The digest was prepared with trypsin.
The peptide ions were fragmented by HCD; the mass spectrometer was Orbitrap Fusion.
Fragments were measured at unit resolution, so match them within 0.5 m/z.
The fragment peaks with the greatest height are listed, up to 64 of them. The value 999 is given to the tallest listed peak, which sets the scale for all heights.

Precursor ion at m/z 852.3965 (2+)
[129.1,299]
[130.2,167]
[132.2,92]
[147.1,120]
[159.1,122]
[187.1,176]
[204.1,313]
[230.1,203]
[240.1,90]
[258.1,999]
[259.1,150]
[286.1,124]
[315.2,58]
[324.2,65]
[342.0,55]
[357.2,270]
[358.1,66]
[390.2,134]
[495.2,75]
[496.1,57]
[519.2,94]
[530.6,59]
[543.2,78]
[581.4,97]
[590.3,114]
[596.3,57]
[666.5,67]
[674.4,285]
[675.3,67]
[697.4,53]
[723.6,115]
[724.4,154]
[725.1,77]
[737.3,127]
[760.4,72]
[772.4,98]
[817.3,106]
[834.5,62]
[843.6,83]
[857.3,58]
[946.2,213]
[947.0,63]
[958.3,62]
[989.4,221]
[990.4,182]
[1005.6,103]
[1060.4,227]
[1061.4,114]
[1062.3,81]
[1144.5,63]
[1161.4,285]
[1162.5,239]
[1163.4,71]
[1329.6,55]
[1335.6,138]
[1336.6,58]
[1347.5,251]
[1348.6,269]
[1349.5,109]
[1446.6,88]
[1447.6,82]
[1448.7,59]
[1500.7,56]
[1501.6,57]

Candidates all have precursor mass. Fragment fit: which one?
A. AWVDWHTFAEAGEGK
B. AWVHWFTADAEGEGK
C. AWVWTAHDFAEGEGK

Selected: C, AWVWTAHDFAEGEGK.

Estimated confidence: almost certain, 99%
What each peak is: 147.1 [y1 +K] | 204.1 [y2 +G] | 390.2 [y4 +GE] | 519.2 [y5 +E] | 590.3 [y6 +A] | 737.3 [y7 +F] | 989.4 [y9 +HD] | 495.2 [y9++] | 1060.4 [y10 +A] | 530.6 [y10++] | 1161.4 [y11 +T] | 581.4 [y11++] | 1347.5 [y12 +W] | 674.4 [y12++] | 1446.6 [y13 +V] | 817.3 [y14++ +W] | 258.1 [b2 +AW] | 357.2 [b3 +V] | 543.2 [b4 +W] | 1500.7 [b13] | 129.1 [y1-H2O] | 187.1 [y2-NH3] | 315.2 [y3-H2O] | 1144.5 [y11-NH3] | 1329.6 [y12-H2O] | 240.1 [b2-H2O] | 697.4 [b6-H2O] | 230.1 [a2] | 843.6 [precursor-H2O++] | 159.1 [imm. W] | 358.1 [b3 13C] | 1061.4 [y10 13C] | 1162.5 [y11 13C] | 1447.6 [y13 13C] | 1501.6 [b13 13C]